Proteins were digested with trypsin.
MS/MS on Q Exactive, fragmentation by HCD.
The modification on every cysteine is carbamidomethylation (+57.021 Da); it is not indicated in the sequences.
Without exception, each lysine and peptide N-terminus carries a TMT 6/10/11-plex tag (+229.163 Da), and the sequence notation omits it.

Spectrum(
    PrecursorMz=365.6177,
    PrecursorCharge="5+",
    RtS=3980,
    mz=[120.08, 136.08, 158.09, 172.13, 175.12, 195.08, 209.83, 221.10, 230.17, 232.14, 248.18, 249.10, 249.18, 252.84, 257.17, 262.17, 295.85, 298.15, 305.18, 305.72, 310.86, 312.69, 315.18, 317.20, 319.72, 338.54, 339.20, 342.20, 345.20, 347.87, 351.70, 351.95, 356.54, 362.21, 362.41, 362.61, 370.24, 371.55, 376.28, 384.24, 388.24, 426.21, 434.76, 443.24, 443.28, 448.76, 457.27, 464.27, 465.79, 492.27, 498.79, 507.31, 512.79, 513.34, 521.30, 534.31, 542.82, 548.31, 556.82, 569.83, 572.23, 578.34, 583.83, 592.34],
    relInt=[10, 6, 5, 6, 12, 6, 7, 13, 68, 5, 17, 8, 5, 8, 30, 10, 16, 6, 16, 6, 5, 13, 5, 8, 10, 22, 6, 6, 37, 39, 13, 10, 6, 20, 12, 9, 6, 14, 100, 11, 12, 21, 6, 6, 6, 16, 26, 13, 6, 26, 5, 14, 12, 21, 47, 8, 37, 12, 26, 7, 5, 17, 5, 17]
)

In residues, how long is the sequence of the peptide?
Residues: 11.

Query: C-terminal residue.
K = lysine.

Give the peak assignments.
cleaved tag at 230.17 | y2++ at 257.17 | b4+++ at 262.17 | b5+++ at 305.18 | y3-NH3++ at 312.69 | b3-NH3++ at 319.72 | b6+++ at 347.87 | precursor-NH3^5 at 362.21 | precursor-NH3^5 isotope at 362.41 | precursor-NH3^5 2nd isotope at 362.61 | b7+++ at 371.55 | y1 at 376.28 | b4-NH3++ at 384.24 | b5-NH3++ at 448.76 | b5++ at 457.27 | b6-NH3++ at 512.79 | y2 at 513.34 | b6++ at 521.30 | b7-NH3++ at 548.31 | b7++ at 556.82 | b8-NH3++ at 583.83 | b8++ at 592.34

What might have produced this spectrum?
RRLEEQAAQHK
Confidence in the match: 98%
Alternatives: none

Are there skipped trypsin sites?
Yes, 2; the enzyme did not cut after R1 and R2.

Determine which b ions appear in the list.
b4, b5, b6, b7 and b8.

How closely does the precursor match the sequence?
Against the calculated m/z of 365.6179, the error is -0.6 ppm.

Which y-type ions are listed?
y1 and y2.